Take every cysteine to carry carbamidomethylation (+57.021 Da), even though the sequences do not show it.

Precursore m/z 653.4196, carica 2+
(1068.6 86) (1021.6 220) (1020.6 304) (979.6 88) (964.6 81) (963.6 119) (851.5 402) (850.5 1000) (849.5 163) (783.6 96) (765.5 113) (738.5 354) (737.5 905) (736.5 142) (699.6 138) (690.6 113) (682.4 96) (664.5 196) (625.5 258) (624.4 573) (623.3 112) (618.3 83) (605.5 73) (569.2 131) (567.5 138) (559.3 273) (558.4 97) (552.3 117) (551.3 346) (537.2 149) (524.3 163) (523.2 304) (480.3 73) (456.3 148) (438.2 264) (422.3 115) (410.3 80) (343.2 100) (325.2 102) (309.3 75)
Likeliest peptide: ATIGILITTIASK(+4) (very strong)
Modified residues: a SILAC label on K13; Chemical formula: C59H104[2H]4N14O18; Error: +2.2 ppm; Bonds covered: 10 of 12; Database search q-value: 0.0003; From protein: Transportin-2 (TNPO2, O14787); Protein's organism: Homo sapiens; Measured neutral mass: 1304.825 Da; Residues whose order the peaks leave open: A1-T2, S12-K13
Ion assignments: 309.3 y3; 422.3 y4; 523.2 y5; 624.4 y6; 737.5 y7; 850.5 y8; 963.6 y9; 1020.6 y10; 567.5 y11(2+); 343.2 b4; 456.3 b5; 569.2 b6; 682.4 b7; 783.6 b8; 1068.6 b11; 325.2 b4-H2O; 438.2 b5-H2O; 551.3 b6-H2O; 664.5 b7-H2O; 765.5 b8-H2O; 979.6 b10-H2O; 552.3 b6-H2O isotope; 625.5 y6 isotope; 738.5 y7 isotope; 851.5 y8 isotope; 964.6 y9 isotope; 1021.6 y10 isotope

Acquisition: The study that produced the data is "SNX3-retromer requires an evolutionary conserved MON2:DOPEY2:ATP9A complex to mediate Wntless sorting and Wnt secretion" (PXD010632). This sample is of Homo sapiens origin. Conditions of this sample: strain: RPE-1; material: cell lysate; extract: GFP nanotrap immunoprecipitation; silac channels: GFP (light), GFP-SNX3 (medium), GFP-SNX12 (heavy). The proteins underwent trypsin digestion. The fragmentation method was CID, and the measurements were made on LTQ Orbitrap Velos. The fragment scans are low resolution (about ±0.5 m/z).